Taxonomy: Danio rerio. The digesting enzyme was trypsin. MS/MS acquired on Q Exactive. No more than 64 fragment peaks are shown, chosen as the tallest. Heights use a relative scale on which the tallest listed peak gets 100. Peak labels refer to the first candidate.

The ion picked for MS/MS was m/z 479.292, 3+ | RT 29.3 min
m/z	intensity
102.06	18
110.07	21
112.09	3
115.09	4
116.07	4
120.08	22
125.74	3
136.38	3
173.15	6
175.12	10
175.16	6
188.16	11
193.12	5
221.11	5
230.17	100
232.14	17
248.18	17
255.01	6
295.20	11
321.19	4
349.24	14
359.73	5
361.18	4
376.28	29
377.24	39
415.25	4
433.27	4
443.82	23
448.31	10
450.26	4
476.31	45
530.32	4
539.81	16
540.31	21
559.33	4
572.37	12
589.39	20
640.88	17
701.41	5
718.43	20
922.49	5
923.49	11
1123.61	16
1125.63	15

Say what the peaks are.
m/z 376.28: y1 +K(tmt)
m/z 295.20: y3²⁺ +GR
m/z 359.73: y4²⁺ +E
m/z 530.32: y7²⁺ +VLE
m/z 377.24: b1 +(tmt)-F
m/z 476.31: b2 +V
m/z 589.39: b3 +L
m/z 718.43: b4 +E
m/z 572.37: y3-NH3
m/z 701.41: y4-NH3
m/z 349.24: a1
m/z 448.31: a2
m/z 102.06: imm E
m/z 112.09: imm R-NH3
m/z 120.08: imm F
m/z 230.17: cleaved tag

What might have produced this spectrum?
(tmt)-FVLEEGRK(tmt) 99%

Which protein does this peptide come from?
Fructose-1,6-bisphosphatase 1 (fbp1b, Q7T337), residues 17 to 24.

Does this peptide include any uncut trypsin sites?
Missed cleavage count: 1; located after R7.

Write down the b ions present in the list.
b1, b2, b3 and b4.

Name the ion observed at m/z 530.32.
Ion: y7²⁺. m/z: 530.32. Corresponds to the last 7 residues (VLEEGRK), charge 2+.